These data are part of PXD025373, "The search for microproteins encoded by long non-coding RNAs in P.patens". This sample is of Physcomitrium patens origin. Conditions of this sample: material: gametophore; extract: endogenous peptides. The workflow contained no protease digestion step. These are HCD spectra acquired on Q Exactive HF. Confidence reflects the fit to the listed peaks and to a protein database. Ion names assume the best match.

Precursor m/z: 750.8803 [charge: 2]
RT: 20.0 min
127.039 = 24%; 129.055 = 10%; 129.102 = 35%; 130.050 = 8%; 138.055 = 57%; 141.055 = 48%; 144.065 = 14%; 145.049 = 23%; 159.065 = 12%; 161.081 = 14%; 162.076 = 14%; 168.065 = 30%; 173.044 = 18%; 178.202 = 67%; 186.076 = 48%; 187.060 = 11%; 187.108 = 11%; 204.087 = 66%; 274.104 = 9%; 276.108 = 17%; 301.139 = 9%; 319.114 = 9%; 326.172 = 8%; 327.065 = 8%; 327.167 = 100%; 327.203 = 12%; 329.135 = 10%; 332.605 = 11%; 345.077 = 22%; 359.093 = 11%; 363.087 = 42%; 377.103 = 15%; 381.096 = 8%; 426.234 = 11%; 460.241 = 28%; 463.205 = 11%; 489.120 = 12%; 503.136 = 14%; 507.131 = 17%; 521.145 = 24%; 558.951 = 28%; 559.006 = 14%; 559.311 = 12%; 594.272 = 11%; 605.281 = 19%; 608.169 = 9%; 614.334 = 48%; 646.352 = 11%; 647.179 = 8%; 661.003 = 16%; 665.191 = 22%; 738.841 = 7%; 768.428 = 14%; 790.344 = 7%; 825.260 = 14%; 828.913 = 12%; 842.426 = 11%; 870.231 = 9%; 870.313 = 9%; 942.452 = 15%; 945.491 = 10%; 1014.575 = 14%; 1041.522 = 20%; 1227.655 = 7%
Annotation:
460.241 → y4
559.311 → y5
945.491 → y9
1227.655 → y12
614.334 → y12^2+
274.104 → b3
942.452 → b10
1041.522 → b11
Likeliest peptide: TGDPGKTGLDVPTKD
Estimated confidence: good, 90%
Modifications: none
Formula: C63H105N17O25
Calculated monoisotopic mass: 1499.7468 Da
Explained intensity: 12%
Bonds covered: 4 of 14
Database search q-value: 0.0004
Measured neutral mass: 1499.746 Da